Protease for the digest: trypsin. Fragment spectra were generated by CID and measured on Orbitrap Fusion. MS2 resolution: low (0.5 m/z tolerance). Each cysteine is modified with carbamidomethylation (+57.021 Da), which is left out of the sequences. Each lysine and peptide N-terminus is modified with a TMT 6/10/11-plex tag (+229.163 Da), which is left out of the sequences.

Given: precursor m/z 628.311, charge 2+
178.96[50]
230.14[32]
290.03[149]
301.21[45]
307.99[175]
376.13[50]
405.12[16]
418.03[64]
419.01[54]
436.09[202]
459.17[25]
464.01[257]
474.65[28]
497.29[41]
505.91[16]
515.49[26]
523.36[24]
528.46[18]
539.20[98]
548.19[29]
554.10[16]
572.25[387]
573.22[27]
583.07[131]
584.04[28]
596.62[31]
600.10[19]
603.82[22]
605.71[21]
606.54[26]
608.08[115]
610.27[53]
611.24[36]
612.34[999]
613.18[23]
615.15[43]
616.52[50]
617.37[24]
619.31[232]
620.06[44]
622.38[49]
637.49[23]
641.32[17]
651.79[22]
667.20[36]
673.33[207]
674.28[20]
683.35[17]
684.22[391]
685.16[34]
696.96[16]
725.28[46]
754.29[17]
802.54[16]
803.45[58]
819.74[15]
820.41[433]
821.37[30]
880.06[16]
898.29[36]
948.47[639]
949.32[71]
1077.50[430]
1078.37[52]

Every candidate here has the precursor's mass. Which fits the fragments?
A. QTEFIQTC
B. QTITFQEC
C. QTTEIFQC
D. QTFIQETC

Option B. For the b and y ions, the match counts are 4 for A, 12 for B, 6 for C and 5 for D.

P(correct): 99%
Identified fragments: 178.96 = y1, 290.03 = y2-H2O, 307.99 = y2, 418.03 = y3-H2O, 436.09 = y3, 459.17 = b2, 572.25 = b3, 573.22 = b3 M+1, 583.07 = y4, 584.04 = y4 M+1, 619.31 = parent-H2O^2, 667.20 = y5-NH3, 673.33 = b4, 674.28 = b4 M+1, 684.22 = y5, 685.16 = y5 M+1, 803.45 = b5-NH3, 820.41 = b5, 821.37 = b5 M+1, 898.29 = y7, 948.47 = b6, 949.32 = b6 M+1, 1077.50 = b7, 1078.37 = b7 M+1